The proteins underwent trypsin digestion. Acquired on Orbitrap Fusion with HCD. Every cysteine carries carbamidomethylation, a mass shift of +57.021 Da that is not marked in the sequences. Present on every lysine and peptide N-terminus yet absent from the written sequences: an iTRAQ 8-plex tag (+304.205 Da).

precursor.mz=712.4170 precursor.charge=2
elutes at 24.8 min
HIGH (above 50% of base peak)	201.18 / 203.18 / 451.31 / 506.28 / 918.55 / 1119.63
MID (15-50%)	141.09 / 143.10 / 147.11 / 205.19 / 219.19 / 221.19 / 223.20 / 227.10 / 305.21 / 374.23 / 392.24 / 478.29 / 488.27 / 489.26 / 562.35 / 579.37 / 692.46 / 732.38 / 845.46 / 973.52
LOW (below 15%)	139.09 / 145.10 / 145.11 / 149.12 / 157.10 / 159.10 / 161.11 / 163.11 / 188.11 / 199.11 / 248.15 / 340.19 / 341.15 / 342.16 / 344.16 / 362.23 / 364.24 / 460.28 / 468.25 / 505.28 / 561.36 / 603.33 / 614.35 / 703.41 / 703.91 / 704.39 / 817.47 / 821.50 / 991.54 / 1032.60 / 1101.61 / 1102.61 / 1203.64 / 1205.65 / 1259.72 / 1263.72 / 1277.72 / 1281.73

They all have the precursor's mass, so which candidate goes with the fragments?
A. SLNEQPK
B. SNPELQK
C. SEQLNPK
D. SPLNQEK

Answer: B

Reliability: 99%
Ions assigned: [(199.11, "int(PE-28)"), (227.10, "int(PE)"), (364.24, "a1"), (392.24, "b1"), (451.31, "y1"), (468.25, "int(PELQ)"), (478.29, "a2"), (488.27, "b2-18"), (489.26, "b2-17"), (506.28, "b2"), (561.36, "y2-18"), (562.35, "y2-17"), (579.37, "y2"), (603.33, "b3"), (692.46, "y3"), (703.41, "precursor-18^2+"), (703.91, "precursor-17^2+"), (704.39, "a4"), (732.38, "b4"), (817.47, "a5"), (821.50, "y4"), (845.46, "b5"), (918.55, "y5"), (973.52, "b6"), (1032.60, "y6")]